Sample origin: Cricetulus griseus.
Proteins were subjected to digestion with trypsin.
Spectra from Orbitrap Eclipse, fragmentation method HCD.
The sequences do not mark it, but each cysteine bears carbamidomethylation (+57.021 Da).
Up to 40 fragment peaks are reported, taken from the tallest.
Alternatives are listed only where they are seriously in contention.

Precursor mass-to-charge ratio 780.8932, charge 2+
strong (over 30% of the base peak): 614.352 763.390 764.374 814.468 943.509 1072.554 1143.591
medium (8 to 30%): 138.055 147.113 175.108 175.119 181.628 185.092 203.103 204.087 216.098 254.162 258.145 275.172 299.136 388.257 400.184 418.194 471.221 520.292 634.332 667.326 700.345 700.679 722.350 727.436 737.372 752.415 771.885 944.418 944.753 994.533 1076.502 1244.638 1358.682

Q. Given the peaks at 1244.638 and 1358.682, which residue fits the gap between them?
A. The distance between the peaks is 114.044, which fits the residue mass of asparagine (N), 114.043.

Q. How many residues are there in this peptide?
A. 14 residues long.

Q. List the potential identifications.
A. TTNTAEESLPEIQK [0.99]

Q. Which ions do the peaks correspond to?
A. 147.113 -> y1, 175.108 -> a2, 185.092 -> b2-H2O, 203.103 -> b2, 216.098 -> int. TN, 258.145 -> y2-NH3, 275.172 -> y2, 299.136 -> b3-H2O, 388.257 -> y3, 400.184 -> b4-H2O, 418.194 -> b4, 471.221 -> b5-H2O, 614.352 -> y5, 727.436 -> y6, 771.885 -> parent-H2O 2+, 814.468 -> y7, 943.509 -> y8, 1072.554 -> y9, 1143.591 -> y10, 1244.638 -> y11, 1358.682 -> y12

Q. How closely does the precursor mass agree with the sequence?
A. The calculated m/z is 780.8912, so the error is +2.5 ppm.

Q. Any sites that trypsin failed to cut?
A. No missed cleavages.

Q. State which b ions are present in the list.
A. b2 and b4.

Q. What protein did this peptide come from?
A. Structural maintenance of chromosomes protein (Smc4, A0A8C2MZE3), residues 973 to 986 (shared; other genes: 1).